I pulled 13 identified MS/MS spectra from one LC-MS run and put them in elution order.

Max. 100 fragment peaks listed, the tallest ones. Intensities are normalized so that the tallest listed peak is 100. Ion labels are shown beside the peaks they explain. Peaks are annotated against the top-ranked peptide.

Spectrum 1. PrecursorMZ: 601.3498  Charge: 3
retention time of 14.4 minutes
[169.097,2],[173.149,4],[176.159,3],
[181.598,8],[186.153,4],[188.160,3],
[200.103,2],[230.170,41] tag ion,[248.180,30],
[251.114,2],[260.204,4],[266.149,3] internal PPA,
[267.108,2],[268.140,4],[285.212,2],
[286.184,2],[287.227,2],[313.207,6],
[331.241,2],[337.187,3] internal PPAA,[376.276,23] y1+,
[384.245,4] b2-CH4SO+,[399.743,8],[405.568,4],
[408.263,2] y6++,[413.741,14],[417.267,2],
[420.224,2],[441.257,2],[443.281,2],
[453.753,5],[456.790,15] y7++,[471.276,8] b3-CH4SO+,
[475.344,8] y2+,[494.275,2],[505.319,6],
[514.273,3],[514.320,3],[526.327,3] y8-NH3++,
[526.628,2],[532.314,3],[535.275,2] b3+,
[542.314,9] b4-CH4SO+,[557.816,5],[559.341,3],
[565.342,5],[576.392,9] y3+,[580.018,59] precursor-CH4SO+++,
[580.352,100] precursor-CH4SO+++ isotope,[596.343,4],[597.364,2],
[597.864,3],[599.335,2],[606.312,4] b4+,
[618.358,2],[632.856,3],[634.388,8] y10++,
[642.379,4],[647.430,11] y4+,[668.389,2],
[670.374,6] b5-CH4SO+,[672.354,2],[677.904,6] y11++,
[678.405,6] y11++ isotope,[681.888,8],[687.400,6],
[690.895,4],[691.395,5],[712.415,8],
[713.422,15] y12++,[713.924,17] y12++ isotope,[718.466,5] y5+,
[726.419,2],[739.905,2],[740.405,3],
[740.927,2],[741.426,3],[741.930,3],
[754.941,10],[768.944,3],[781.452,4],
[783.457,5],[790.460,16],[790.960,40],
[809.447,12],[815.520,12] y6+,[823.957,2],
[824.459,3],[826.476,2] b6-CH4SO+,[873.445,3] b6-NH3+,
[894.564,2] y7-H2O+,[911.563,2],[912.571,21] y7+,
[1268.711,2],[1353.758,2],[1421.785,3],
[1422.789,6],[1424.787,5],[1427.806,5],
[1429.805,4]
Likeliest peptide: [TMT6plex]-M[Oxidation]ASAQRPPAATVK[TMT6plex]
Posterior probability: 0.99
Other candidates: none
Mods: a TMT 6/10/11-plex tag on the N-terminus, oxidation on M1 and a TMT 6/10/11-plex tag on K13
Molecular formula: C72[13C]8H138N20[15N]2O22S
Precursor neutral mass: 1801.028 Da
Order not fixed by the main ion series: Q5-R6

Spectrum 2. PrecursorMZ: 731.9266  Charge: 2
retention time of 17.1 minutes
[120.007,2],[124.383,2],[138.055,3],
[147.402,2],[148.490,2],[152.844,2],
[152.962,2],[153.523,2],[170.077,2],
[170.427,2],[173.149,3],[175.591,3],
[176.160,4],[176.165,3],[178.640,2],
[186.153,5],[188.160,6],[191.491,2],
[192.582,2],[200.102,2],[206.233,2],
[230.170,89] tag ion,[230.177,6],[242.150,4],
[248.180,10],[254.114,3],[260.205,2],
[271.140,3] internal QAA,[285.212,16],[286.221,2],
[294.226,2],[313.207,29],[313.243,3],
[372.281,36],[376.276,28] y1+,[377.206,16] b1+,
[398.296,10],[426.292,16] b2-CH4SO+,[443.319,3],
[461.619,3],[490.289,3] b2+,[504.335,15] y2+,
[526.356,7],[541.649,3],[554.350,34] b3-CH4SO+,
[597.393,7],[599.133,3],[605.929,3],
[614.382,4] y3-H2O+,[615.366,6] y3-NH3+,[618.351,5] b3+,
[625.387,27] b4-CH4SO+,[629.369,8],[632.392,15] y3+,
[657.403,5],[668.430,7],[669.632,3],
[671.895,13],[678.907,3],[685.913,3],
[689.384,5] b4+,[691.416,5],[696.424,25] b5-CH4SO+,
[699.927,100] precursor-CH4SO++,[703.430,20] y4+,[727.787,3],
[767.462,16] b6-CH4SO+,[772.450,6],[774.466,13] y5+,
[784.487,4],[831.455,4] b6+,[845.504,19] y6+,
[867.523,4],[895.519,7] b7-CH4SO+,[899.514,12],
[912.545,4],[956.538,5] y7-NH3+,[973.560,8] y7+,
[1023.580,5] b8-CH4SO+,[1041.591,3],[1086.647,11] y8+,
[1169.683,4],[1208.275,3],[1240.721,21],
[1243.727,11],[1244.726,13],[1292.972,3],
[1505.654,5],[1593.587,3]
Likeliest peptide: [TMT6plex]-M[Oxidation]IQAAAQQK[TMT6plex]
Posterior probability: 0.99
Other candidates: none
Mods: a TMT 6/10/11-plex tag on the N-terminus, oxidation on M1 and a TMT 6/10/11-plex tag on K9
Molecular formula: C57[13C]8H113N15[15N]2O18S
Precursor neutral mass: 1461.839 Da
Order not fixed by the main ion series: none

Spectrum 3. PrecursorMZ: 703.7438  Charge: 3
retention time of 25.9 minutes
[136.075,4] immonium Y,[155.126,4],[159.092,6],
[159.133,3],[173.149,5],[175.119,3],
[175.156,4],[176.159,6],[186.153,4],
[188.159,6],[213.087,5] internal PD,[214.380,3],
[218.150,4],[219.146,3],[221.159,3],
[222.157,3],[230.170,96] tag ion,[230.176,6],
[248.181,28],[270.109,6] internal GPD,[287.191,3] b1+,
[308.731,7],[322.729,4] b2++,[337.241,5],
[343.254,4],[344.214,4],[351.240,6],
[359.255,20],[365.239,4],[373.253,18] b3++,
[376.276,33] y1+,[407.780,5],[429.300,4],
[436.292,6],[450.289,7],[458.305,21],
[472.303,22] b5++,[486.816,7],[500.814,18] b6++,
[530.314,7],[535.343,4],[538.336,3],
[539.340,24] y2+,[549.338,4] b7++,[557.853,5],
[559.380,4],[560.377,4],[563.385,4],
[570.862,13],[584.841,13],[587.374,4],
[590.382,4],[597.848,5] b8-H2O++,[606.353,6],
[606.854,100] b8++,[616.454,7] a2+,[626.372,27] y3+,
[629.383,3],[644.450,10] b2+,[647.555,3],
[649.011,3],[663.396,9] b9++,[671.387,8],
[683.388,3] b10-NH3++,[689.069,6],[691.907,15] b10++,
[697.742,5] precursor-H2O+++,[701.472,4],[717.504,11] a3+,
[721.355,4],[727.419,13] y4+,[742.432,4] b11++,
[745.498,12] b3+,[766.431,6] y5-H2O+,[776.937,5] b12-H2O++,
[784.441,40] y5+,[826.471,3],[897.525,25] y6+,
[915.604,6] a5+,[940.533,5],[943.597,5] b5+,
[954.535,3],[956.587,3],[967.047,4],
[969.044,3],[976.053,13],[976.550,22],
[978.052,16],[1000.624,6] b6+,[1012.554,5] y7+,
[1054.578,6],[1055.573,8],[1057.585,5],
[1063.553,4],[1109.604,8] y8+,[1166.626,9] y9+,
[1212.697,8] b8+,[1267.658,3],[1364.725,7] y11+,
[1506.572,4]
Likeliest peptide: [TMT6plex]-GK[TMT6plex]TPTGPDLGTSYK[TMT6plex]
Posterior probability: 0.99
Other candidates: none
Mods: a TMT 6/10/11-plex tag on the N-terminus, a TMT 6/10/11-plex tag on K2 and a TMT 6/10/11-plex tag on K14
Molecular formula: C86[13C]12H160N19[15N]3O28
Precursor neutral mass: 2108.210 Da
Order not fixed by the main ion series: P4-T5

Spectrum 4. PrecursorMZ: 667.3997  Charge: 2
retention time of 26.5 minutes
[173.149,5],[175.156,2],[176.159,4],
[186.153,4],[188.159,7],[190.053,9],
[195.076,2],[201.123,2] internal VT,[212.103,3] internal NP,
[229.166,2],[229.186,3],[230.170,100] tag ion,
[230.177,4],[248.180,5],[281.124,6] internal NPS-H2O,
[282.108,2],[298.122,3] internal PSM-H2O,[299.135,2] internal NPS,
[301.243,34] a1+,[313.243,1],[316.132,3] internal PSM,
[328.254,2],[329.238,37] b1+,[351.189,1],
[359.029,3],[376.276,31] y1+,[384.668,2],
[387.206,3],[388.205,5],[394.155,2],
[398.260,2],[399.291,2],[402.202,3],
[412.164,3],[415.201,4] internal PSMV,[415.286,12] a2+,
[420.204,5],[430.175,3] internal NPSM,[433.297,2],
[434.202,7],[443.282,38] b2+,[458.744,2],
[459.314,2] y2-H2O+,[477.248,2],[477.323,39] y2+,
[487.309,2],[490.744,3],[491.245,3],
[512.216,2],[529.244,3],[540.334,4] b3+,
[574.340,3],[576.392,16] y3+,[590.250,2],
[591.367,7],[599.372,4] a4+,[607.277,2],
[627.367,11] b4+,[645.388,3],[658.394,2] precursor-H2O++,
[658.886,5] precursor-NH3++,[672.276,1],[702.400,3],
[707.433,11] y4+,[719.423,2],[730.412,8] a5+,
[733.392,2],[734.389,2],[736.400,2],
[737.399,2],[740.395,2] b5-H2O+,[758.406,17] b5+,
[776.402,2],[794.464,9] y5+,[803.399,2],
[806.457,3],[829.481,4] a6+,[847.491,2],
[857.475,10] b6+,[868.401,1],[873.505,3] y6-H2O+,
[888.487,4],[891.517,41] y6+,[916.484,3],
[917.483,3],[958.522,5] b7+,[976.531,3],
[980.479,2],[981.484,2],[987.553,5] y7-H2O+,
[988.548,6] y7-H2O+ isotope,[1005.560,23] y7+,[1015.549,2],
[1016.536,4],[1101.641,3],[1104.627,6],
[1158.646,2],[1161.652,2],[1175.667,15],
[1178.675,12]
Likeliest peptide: [TMT6plex]-VNPSMVTK[TMT6plex]
Posterior probability: 0.99
Other candidates: none
Mods: a TMT 6/10/11-plex tag on the N-terminus and a TMT 6/10/11-plex tag on K8
Molecular formula: C53[13C]8H106N12[15N]2O16S
Precursor neutral mass: 1332.785 Da
Order not fixed by the main ion series: none

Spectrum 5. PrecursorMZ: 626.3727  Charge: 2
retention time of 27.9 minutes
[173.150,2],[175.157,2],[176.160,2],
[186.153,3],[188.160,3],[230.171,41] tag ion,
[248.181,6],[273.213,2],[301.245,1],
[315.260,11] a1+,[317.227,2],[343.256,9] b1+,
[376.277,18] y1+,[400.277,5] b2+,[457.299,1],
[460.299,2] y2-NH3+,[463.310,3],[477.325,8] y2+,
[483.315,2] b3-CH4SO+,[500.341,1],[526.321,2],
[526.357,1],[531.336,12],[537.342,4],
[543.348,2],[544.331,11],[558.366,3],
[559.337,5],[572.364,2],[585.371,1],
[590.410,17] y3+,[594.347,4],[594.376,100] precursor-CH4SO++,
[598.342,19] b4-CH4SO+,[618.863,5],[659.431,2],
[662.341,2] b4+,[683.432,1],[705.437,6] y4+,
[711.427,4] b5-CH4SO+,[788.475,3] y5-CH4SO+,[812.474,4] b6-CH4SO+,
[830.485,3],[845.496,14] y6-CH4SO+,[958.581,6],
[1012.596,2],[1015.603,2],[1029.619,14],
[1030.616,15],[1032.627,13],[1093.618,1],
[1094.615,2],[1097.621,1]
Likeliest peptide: [TMT6plex]-LGM[Oxidation]DLTK[TMT6plex]
Posterior probability: 0.99
Other candidates: none
Mods: a TMT 6/10/11-plex tag on the N-terminus, oxidation on M3 and a TMT 6/10/11-plex tag on K7
Molecular formula: C49[13C]8H100N10[15N]2O16S
Precursor neutral mass: 1250.731 Da
Order not fixed by the main ion series: none

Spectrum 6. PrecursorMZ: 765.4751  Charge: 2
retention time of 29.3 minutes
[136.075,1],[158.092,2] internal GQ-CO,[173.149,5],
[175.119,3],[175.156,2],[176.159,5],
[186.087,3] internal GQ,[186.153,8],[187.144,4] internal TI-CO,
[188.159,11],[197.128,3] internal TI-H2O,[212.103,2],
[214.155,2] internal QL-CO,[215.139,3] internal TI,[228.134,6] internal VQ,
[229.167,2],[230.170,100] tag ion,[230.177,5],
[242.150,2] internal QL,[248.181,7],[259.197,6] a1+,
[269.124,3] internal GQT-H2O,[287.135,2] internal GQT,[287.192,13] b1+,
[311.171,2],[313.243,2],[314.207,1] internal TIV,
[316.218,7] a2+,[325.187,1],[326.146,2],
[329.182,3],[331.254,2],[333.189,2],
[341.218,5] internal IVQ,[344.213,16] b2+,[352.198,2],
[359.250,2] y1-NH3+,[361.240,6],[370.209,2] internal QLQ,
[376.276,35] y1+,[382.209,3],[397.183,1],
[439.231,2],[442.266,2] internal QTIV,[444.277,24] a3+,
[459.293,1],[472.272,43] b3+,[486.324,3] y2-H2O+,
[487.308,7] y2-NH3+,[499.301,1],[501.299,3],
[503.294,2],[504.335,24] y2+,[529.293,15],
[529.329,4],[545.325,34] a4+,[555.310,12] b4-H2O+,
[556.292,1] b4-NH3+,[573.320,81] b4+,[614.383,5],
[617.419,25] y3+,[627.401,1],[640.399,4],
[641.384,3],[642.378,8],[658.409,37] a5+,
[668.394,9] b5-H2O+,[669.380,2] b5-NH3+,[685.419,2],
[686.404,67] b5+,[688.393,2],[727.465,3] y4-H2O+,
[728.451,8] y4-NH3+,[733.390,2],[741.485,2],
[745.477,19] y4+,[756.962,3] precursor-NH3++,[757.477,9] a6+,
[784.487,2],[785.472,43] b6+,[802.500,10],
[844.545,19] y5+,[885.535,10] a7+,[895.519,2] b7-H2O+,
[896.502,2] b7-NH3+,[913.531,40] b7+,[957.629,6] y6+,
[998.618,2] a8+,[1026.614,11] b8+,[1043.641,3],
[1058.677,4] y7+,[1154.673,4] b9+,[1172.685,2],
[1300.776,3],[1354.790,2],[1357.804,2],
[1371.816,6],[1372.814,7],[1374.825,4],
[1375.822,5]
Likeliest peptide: [TMT6plex]-GGQTIVQLQK[TMT6plex]
Posterior probability: 0.99
Other candidates: none
Mods: a TMT 6/10/11-plex tag on the N-terminus and a TMT 6/10/11-plex tag on K10
Molecular formula: C62[13C]8H122N16[15N]2O19
Precursor neutral mass: 1528.936 Da
Order not fixed by the main ion series: none

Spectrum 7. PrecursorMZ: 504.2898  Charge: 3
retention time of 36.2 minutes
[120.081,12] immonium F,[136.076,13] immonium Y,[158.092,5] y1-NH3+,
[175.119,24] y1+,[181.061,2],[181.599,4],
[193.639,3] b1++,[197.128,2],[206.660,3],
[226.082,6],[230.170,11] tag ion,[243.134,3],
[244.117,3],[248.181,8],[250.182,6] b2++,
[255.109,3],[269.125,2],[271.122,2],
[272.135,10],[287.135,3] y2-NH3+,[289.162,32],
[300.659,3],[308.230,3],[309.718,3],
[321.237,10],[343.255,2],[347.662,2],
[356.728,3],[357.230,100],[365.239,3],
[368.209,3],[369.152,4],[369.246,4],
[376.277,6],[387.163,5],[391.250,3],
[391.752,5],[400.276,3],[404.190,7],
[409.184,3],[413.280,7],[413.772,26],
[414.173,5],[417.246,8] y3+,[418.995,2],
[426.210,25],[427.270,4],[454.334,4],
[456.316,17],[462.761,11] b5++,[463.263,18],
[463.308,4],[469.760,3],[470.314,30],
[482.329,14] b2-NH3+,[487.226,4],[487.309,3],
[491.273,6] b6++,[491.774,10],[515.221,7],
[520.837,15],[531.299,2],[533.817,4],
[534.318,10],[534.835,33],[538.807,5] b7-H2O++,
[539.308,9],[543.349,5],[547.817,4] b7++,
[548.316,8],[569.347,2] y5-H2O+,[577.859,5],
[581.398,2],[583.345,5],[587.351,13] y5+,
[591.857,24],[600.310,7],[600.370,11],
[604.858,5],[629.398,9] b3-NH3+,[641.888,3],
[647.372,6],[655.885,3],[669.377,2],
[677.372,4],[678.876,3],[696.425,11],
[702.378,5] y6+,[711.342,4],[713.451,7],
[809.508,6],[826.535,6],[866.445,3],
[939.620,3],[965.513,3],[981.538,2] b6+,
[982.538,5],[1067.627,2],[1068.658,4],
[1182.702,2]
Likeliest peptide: [TMT6plex]-RIFYDGILER
Posterior probability: 0.99
Other candidates: none
Mods: a TMT 6/10/11-plex tag on the N-terminus
Molecular formula: C67[13C]4H112N17[15N]O18
Precursor neutral mass: 1509.848 Da
Order not fixed by the main ion series: F3-Y4, L8-E9

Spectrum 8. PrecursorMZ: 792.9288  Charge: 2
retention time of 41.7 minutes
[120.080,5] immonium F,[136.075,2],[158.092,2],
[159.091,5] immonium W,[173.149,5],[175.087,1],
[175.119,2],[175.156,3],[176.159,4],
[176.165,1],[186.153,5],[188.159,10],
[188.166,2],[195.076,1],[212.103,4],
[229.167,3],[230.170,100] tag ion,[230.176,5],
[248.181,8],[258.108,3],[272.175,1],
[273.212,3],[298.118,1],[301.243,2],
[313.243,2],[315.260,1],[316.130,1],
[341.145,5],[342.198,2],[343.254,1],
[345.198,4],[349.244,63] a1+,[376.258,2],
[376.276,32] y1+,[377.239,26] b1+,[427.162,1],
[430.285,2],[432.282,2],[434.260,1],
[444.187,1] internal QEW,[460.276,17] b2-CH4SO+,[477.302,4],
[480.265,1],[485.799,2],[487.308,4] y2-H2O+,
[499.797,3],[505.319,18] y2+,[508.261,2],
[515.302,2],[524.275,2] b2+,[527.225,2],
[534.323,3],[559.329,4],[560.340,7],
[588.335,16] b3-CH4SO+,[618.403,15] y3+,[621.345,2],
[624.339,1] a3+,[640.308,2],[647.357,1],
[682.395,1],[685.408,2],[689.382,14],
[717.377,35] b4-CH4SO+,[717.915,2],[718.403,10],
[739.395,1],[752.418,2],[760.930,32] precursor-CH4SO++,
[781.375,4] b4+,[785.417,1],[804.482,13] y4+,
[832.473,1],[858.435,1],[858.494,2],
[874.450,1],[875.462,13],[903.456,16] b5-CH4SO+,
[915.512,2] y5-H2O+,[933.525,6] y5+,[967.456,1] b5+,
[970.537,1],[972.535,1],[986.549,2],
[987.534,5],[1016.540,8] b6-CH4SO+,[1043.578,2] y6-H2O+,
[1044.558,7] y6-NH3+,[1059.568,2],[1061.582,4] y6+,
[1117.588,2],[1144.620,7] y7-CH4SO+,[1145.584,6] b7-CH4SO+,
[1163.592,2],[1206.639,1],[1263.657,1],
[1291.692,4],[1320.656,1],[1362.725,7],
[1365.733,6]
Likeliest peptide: [TMT6plex]-FM[Oxidation]QEWLEK[TMT6plex]
Posterior probability: 0.99
Other candidates: none
Mods: a TMT 6/10/11-plex tag on the N-terminus, oxidation on M2 and a TMT 6/10/11-plex tag on K8
Molecular formula: C68[13C]8H115N13[15N]2O19S
Precursor neutral mass: 1583.843 Da
Order not fixed by the main ion series: none

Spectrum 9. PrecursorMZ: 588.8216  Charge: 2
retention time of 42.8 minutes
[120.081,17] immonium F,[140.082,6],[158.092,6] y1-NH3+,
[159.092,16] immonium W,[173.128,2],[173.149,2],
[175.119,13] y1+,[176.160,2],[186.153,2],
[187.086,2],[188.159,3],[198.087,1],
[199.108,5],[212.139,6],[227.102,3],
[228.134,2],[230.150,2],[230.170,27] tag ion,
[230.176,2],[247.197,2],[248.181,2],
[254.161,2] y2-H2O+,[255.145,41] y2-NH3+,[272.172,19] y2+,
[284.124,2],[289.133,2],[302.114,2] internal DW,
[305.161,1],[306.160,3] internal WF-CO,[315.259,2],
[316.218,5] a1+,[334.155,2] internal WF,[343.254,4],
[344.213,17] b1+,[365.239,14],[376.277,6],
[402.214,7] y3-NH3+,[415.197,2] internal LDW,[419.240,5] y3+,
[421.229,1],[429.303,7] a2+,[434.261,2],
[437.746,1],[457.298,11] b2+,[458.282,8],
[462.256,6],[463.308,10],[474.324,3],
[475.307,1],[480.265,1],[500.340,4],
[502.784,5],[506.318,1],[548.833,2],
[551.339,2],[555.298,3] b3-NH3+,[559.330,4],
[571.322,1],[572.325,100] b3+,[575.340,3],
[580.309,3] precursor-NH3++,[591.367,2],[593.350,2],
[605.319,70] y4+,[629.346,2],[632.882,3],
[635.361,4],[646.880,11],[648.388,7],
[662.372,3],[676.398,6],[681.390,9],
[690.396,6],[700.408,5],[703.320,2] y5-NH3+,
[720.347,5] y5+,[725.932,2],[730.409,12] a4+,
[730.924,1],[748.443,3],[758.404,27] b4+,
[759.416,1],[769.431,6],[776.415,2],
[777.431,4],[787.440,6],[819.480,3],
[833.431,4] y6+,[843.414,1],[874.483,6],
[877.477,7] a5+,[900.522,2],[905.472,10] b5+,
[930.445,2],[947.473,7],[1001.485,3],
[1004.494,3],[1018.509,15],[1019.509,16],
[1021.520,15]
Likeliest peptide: [TMT6plex]-NLDWFPR
Posterior probability: 0.99
Other candidates: none
Mods: a TMT 6/10/11-plex tag on the N-terminus
Molecular formula: C53[13C]4H82N13[15N]O13
Precursor neutral mass: 1175.629 Da
Order not fixed by the main ion series: none

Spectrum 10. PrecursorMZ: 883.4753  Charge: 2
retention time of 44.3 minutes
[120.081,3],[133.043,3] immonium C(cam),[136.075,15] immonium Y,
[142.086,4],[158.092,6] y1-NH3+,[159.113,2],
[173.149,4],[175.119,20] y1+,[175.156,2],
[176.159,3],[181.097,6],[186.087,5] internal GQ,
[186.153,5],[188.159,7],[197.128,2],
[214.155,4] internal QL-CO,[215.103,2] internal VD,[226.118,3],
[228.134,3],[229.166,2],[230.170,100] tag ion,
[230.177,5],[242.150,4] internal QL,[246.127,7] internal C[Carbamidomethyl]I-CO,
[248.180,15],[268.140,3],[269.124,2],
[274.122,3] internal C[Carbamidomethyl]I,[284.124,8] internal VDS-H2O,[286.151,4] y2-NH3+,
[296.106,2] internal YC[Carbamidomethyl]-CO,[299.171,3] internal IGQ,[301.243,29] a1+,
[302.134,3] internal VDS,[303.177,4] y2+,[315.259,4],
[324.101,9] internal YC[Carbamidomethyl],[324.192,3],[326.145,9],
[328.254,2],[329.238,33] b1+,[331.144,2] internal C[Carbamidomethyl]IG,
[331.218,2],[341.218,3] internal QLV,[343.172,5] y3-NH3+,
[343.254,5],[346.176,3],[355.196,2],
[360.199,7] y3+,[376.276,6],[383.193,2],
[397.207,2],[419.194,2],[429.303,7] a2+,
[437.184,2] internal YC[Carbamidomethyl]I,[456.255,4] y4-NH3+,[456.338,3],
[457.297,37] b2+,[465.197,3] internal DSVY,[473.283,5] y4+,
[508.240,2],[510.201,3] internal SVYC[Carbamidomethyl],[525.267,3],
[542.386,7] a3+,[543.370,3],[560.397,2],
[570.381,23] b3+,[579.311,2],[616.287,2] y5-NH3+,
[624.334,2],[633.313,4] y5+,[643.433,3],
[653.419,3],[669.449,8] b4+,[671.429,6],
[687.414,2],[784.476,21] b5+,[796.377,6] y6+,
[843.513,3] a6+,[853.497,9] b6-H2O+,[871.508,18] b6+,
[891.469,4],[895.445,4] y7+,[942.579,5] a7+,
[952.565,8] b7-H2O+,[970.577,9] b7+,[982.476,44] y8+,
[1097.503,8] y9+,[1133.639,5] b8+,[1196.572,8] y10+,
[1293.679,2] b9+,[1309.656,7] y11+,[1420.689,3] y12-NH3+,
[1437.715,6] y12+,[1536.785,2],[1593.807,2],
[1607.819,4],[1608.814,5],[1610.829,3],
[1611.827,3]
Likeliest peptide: [TMT6plex]-VQLVDSVYC[Carbamidomethyl]IGQR
Posterior probability: 0.99
Other candidates: none
Mods: a TMT 6/10/11-plex tag on the N-terminus and carbamidomethylation on C9
Molecular formula: C74[13C]4H129N20[15N]O23S
Precursor neutral mass: 1764.936 Da
Order not fixed by the main ion series: none

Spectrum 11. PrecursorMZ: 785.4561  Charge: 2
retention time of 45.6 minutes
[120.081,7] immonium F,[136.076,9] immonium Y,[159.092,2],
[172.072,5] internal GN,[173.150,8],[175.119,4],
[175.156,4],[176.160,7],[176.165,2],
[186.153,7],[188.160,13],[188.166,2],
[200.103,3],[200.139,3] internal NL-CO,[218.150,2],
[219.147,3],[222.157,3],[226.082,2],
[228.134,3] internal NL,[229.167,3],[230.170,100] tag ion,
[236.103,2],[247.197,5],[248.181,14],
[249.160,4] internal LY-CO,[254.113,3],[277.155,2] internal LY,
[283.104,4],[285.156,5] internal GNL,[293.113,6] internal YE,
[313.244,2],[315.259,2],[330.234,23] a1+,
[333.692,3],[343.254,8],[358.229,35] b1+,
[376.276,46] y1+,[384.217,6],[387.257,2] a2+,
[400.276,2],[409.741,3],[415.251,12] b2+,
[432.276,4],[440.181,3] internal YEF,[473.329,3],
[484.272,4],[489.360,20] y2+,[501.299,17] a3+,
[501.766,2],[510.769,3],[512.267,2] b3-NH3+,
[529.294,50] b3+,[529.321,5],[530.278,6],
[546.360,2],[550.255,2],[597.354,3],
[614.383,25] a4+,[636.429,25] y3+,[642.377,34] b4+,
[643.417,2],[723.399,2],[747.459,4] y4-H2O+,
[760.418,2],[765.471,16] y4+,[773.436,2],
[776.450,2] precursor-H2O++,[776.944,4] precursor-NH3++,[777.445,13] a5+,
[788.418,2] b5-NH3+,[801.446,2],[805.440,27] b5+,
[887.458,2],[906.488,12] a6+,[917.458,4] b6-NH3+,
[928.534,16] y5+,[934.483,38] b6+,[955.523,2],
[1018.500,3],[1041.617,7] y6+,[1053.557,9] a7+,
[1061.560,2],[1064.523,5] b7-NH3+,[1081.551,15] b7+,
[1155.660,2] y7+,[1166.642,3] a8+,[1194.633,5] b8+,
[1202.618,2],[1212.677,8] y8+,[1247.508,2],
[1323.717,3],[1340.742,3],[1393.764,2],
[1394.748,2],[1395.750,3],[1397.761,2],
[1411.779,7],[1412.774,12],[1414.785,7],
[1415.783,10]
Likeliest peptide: [TMT6plex]-QGNLYEFLK[TMT6plex]
Posterior probability: 0.99
Other candidates: none
Mods: a TMT 6/10/11-plex tag on the N-terminus and a TMT 6/10/11-plex tag on K9
Molecular formula: C68[13C]8H118N14[15N]2O19
Precursor neutral mass: 1568.898 Da
Order not fixed by the main ion series: none

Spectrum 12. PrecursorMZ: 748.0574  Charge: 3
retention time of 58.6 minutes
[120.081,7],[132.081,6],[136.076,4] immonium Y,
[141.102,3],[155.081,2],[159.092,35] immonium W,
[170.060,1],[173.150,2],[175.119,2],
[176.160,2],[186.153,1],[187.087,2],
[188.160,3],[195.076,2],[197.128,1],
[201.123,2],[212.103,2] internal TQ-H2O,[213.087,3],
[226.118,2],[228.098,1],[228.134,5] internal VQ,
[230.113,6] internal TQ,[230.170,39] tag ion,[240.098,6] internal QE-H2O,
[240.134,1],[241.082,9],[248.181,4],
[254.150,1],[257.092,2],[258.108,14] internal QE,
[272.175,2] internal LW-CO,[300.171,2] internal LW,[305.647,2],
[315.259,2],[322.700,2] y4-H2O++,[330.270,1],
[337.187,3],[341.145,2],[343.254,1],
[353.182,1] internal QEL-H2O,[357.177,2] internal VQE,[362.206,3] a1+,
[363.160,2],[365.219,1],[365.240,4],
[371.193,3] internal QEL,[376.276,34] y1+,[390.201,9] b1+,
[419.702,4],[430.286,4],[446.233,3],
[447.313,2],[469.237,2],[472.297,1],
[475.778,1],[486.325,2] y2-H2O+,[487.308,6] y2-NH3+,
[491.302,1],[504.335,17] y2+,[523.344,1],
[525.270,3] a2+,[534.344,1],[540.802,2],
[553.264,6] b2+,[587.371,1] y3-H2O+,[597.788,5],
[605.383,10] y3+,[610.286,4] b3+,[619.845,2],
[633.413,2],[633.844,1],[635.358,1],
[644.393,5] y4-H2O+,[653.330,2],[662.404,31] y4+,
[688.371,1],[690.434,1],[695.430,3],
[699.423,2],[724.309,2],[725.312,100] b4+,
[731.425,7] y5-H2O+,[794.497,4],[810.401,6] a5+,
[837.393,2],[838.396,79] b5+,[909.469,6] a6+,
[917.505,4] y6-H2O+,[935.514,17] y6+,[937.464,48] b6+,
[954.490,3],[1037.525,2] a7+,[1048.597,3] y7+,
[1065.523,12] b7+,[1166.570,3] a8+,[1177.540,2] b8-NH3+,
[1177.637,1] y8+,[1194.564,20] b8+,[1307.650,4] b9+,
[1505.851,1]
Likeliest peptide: [TMT6plex]-C[Carbamidomethyl]YGDLVQELWSGTQK[TMT6plex]
Posterior probability: 0.99
Other candidates: none
Mods: a TMT 6/10/11-plex tag on the N-terminus, carbamidomethylation on C1 and a TMT 6/10/11-plex tag on K15
Molecular formula: C94[13C]8H158N22[15N]2O30S
Precursor neutral mass: 2241.150 Da
Order not fixed by the main ion series: W10-S11

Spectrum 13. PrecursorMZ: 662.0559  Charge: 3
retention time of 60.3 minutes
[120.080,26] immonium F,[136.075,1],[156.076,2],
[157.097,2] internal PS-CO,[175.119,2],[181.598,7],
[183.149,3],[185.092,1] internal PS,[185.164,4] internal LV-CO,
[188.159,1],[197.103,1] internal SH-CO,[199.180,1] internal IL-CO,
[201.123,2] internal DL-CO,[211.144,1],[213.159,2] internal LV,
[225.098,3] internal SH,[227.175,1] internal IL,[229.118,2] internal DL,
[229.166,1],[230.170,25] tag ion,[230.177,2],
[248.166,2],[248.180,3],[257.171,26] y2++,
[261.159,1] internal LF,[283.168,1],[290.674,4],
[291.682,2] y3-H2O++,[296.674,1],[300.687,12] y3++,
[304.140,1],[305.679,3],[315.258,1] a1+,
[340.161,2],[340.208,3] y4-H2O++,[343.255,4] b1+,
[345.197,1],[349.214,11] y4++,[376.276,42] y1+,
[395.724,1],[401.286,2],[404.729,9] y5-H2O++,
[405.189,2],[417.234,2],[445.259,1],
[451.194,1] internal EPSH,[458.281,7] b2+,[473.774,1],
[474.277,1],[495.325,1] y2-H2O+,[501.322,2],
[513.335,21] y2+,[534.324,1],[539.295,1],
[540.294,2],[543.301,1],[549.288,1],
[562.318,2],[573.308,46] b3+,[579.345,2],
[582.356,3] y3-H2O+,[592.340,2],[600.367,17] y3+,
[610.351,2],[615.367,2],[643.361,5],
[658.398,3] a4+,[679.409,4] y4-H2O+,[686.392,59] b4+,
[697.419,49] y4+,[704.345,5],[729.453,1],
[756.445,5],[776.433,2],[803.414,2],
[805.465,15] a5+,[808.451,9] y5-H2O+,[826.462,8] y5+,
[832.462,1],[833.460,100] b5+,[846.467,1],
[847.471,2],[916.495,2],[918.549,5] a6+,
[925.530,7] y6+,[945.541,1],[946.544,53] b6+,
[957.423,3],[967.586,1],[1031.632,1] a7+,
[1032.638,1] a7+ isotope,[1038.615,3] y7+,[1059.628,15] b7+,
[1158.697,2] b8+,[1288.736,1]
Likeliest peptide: [TMT6plex]-LDDLFILVEPSHK[TMT6plex]
Posterior probability: 0.99
Other candidates: none
Mods: a TMT 6/10/11-plex tag on the N-terminus and a TMT 6/10/11-plex tag on K13
Molecular formula: C87[13C]8H152N18[15N]2O25
Precursor neutral mass: 1983.146 Da
Order not fixed by the main ion series: none

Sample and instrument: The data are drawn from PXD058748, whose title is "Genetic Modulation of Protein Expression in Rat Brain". The sample originates from Rattus norvegicus. Conditions of this sample: material: whole brain. Protease: trypsin. Instrument and fragmentation method: Orbitrap Fusion, HCD.